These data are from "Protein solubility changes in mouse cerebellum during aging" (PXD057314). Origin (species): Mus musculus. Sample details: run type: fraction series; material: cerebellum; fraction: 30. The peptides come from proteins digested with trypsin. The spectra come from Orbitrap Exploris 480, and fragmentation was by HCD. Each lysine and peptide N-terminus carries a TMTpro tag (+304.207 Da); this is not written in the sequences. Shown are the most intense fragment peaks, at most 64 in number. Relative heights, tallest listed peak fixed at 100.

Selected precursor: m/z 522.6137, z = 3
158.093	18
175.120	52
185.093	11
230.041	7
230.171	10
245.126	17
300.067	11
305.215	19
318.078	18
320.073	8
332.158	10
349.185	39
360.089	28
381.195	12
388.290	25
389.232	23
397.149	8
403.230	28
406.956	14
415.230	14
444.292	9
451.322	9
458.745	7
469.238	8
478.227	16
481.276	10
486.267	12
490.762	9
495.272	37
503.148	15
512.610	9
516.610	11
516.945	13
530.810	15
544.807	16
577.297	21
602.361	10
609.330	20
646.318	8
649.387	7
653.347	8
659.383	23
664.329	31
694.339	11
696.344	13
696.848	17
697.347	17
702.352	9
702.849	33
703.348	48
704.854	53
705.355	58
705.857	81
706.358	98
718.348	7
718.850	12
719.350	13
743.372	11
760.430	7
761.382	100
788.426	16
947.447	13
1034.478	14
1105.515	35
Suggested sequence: RASGEPSVESSR
Match confidence: high, 99%
Elemental formula: C57[13C]7H109N19[15N]2O24; Theoretical neutral mass: 1564.8130 Da; Cleavages seen: 9 of 11; Taxon: Mus musculus; Observed mass: 1564.819 Da
Ion assignments: 158.093 -> y_1-NH3, 175.120 -> y_1, 185.093 -> int PS, 245.126 -> y_2-NH3, 305.215 -> tag ion, 332.158 -> y_3-NH3, 349.185 -> y_3, 381.195 -> y_7++, 403.230 -> b_5++, 478.227 -> y_4, 486.267 -> b_7-H2O++, 495.272 -> b_7++, 516.610 -> parent-H2O+++, 516.945 -> parent-H2O+++ 13C, 544.807 -> b_8++, 577.297 -> y_5, 602.361 -> b_3-NH3, 609.330 -> b_9++, 646.318 -> y_6-H2O, 659.383 -> b_4-NH3, 664.329 -> y_6, 743.372 -> y_7-H2O, 761.382 -> y_7, 788.426 -> b_5-NH3, 947.447 -> y_9, 1034.478 -> y_10, 1105.515 -> y_11